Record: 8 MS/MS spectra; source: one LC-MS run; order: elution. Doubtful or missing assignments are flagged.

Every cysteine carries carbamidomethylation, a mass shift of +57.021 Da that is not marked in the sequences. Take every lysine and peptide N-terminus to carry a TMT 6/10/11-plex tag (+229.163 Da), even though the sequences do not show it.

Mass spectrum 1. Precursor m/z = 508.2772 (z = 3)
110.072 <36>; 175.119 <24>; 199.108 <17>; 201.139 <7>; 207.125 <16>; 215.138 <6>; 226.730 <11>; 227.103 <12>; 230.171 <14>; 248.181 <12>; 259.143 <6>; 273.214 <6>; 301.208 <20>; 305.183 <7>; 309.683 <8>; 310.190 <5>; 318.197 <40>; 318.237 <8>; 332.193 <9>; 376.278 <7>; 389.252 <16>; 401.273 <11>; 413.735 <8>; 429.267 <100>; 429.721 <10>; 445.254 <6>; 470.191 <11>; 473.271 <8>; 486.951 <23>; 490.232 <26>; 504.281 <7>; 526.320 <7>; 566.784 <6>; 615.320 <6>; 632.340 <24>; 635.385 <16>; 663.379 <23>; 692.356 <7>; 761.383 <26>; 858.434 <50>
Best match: AQPHPEQDLTR via the M+2 peak
ID confidence: probable, 90%
Chemical formula: C62[13C]4H106N19[15N]O21
Matched intensity: 69%
Measured neutral mass: 1521.810 Da (M+2 peak)
Ion assignments:
  175.119 y1
  389.252 y3
  504.281 y4
  632.340 y5
  761.383 y6
  858.434 y7
  429.721 y7++
  301.208 b1
  429.267 b2
  526.320 b3
  663.379 b4
  332.193 b4++
  566.784 b8++
  259.143 y2-NH3
  273.214 a1
  401.273 a2
  635.385 a4
  199.108 internal PE-CO
  215.138 internal LT
  227.103 internal PE
  470.191 internal PEQD
  110.072 imm(H)
  230.171 tag ion

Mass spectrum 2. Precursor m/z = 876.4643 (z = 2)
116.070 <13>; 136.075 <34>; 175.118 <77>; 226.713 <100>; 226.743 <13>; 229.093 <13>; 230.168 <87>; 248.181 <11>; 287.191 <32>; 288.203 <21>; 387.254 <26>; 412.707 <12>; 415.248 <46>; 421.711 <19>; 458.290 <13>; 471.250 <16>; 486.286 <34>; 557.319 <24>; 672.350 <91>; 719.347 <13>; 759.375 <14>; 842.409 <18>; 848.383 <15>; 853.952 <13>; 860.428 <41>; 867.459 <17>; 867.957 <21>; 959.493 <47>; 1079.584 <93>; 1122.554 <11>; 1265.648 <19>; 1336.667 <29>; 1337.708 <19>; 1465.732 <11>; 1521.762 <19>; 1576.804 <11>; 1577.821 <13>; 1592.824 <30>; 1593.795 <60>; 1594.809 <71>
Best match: GQAADSTVYNNLIR via the M+1 peak
ID confidence: probable, 90%
Chemical formula: C72[13C]4H124N21[15N]O25
Matched intensity: 66%
Measured neutral mass: 1750.914 Da (M+1 peak)
Ion assignments:
  175.118 y1
  288.203 y2
  1079.584 y9
  1265.648 y11
  1336.667 y12
  287.191 b1
  415.248 b2
  486.286 b3
  557.319 b4
  672.350 b5
  759.375 b6
  860.428 b7
  959.493 b8
  1122.554 b9
  1576.804 b13
  842.409 b7-H2O
  387.254 a2
  458.290 a3
  867.459 precursor-NH3++
  229.093 internal NN
  136.075 imm(Y)
  230.168 tag ion
  867.957 precursor-NH3++ isotope
  1577.821 b13 isotope

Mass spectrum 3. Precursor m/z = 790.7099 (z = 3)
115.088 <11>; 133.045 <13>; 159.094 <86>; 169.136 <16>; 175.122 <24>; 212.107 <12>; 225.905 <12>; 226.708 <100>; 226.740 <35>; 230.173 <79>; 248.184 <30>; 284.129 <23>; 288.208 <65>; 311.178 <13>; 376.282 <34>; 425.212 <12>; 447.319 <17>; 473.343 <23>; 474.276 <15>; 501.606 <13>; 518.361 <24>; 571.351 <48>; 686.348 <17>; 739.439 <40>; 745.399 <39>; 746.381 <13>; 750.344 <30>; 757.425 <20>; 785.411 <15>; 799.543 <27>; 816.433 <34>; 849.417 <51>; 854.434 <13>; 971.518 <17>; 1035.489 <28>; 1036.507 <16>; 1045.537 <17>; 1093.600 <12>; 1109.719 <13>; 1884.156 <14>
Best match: M(ox)GSDNVWCEGTAAGVDADLR via the M+1 peak
ID confidence: probable, 90%
Chemical formula: C94[13C]4H154N27[15N]O36S2
Matched intensity: 47%
Measured neutral mass: 2369.108 Da (M+1 peak)
Ion assignments:
  175.122 y1
  288.208 y2
  474.276 y4
  745.399 y7
  816.433 y8
  1045.537 y11
  750.344 b5
  849.417 b6
  1035.489 b7
  686.348 b5-CH4SO
  785.411 b6-CH4SO
  133.045 imm(C(cam))
  159.094 imm(W)
  230.173 tag ion
  1036.507 b7 isotope

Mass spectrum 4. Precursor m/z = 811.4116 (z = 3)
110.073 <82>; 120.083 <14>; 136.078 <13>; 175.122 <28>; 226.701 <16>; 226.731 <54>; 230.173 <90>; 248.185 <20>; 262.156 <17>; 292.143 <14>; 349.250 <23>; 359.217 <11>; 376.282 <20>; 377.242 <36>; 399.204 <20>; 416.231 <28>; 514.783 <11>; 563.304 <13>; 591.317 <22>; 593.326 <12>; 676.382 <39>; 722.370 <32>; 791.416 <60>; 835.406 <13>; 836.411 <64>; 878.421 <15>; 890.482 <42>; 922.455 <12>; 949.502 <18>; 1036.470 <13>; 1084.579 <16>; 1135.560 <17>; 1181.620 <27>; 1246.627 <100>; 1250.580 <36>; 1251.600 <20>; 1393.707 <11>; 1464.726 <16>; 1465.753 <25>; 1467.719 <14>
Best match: EFSENIADDPGHVDIFPGSR via the M+1 peak
ID confidence: confident, 99%
Chemical formula: C104[13C]4H160N27[15N]O36
Matched intensity: 69%
Measured neutral mass: 2431.213 Da (M+1 peak)
Ion assignments:
  175.122 y1
  262.156 y2
  416.231 y4
  563.304 y5
  676.382 y6
  791.416 y7
  890.482 y8
  1084.579 y10
  1181.620 y11
  591.317 y11++
  359.217 b1
  593.326 b3
  722.370 b4
  836.411 b5
  949.502 b6
  1135.560 b8
  1250.580 b9
  878.421 b14++
  399.204 y4-NH3
  1464.726 y14-H2O
  292.143 internal PGH
  110.073 imm(H)
  120.083 imm(F)
  230.173 tag ion
  1251.600 b9 isotope
  1465.753 y14-H2O isotope

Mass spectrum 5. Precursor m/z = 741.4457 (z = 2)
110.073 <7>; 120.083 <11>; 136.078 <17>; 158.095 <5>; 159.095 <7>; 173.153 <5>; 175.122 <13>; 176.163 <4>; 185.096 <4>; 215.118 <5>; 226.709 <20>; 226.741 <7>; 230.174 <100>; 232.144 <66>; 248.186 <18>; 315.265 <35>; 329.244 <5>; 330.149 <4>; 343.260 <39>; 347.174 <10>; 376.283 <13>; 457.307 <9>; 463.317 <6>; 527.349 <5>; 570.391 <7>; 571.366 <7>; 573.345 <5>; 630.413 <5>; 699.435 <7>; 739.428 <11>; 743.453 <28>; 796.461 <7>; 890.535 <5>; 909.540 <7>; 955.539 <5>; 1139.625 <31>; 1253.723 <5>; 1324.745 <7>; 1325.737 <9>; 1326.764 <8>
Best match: LPSPDGILIN(deam)GR
ID confidence: confident, 99%
Chemical formula: C63[13C]4H113N16[15N]O20
Matched intensity: 67%
Measured neutral mass: 1480.877 Da
Ion assignments:
  175.122 y1
  232.144 y2
  347.174 y3
  573.345 y5
  743.453 y7
  955.539 y9
  1139.625 y11
  343.260 b1
  527.349 b3
  739.428 b5
  796.461 b6
  909.540 b7
  158.095 y1-NH3
  215.118 y2-NH3
  330.149 y3-NH3
  315.265 a1
  185.096 internal PS
  230.174 tag ion

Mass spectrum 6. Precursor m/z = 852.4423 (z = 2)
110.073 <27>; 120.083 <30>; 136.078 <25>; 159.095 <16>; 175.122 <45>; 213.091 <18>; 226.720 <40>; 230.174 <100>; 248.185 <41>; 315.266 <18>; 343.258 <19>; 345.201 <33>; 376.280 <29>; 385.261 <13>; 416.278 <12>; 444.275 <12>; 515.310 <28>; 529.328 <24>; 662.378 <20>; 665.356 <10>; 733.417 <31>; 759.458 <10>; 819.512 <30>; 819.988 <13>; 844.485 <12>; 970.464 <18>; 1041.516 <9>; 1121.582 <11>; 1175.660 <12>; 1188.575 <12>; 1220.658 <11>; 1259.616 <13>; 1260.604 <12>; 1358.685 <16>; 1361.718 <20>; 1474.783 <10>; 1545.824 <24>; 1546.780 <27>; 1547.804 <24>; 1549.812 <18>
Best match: DVAFAPYGEYWR via the M+1 peak
ID confidence: confident, 99%
Chemical formula: C79[13C]4H112N17[15N]O21
Matched intensity: 48%
Measured neutral mass: 1702.870 Da (M+1 peak)
Ion assignments:
  175.122 y1
  970.464 y7
  1041.516 y8
  1188.575 y9
  1259.616 y10
  1358.685 y11
  345.201 b1
  444.275 b2
  515.310 b3
  662.378 b4
  733.417 b5
  416.278 a2
  120.083 imm(F)
  136.078 imm(Y)
  159.095 imm(W)
  230.174 tag ion
  1260.604 y10 isotope

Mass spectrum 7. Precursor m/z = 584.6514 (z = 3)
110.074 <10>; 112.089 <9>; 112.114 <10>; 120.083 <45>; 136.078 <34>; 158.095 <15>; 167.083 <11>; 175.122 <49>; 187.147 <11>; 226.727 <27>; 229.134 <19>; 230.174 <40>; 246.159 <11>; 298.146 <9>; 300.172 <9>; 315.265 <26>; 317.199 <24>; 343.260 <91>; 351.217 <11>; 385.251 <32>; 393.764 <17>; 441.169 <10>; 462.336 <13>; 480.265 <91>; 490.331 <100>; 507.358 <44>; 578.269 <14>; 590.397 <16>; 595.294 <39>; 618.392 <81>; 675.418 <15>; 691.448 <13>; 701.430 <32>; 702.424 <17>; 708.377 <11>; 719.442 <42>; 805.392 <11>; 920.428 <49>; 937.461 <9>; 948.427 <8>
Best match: LFQTIDN(-nh3)LDYAAR
ID confidence: likely, 75%
Measured neutral mass: 1750.932 Da
Ion assignments:
  175.122 y1
  246.159 y2
  317.199 y3
  480.265 y4
  595.294 y5
  708.377 y6
  805.392 y7
  920.428 y8
  343.260 b1
  490.331 b2
  618.392 b3
  719.442 b4
  158.095 y1-NH3
  229.134 y2-NH3
  300.172 y3-NH3
  578.269 y5-NH3
  701.430 b4-H2O
  315.265 a1
  462.336 a2
  590.397 a3
  691.448 a4
  441.169 internal DN(-nh3)LD
  112.089 imm(R-NH3)
  120.083 imm(F)
  136.078 imm(Y)
  230.174 tag ion
  702.424 b4-H2O isotope

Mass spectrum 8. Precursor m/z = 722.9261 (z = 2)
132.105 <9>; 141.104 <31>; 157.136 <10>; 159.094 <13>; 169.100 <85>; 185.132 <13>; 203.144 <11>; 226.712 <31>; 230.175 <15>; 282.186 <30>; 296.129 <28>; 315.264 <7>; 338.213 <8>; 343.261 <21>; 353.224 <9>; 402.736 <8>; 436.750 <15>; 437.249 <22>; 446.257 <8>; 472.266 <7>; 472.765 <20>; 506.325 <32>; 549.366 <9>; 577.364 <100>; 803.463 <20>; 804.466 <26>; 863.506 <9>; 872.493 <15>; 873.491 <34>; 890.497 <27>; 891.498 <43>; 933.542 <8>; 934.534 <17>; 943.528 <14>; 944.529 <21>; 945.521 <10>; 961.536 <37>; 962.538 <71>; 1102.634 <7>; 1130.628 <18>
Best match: LYAPESAPALAL
ID confidence: confident, 99%
Chemical formula: C65[13C]4H110N13[15N]O19
Matched intensity: 41%
Measured neutral mass: 1443.838 Da
Peptide ends: one end was not made by the enzyme
Ion assignments:
  132.105 y1
  203.144 y2
  343.261 b1
  506.325 b2
  577.364 b3
  803.463 b5
  890.497 b6
  961.536 b7
  185.132 y2-H2O
  872.493 b6-H2O
  943.528 b7-H2O
  315.264 a1
  549.366 a3
  933.542 a7
  282.186 internal PAL
  353.224 internal APAL
  230.175 tag ion

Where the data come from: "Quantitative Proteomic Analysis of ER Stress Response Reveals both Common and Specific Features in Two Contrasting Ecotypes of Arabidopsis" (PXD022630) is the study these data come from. Sample origin: Arabidopsis thaliana. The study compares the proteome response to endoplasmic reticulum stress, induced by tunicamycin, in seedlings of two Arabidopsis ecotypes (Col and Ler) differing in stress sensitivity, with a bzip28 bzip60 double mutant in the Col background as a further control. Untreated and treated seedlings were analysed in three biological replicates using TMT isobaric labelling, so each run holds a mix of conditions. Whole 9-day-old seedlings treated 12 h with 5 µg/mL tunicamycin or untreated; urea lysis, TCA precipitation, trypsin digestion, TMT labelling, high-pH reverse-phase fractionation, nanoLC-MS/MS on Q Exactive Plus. Sample details: material: whole seedlings. Proteins were proteolysed with trypsin. The method of fragmentation was HCD.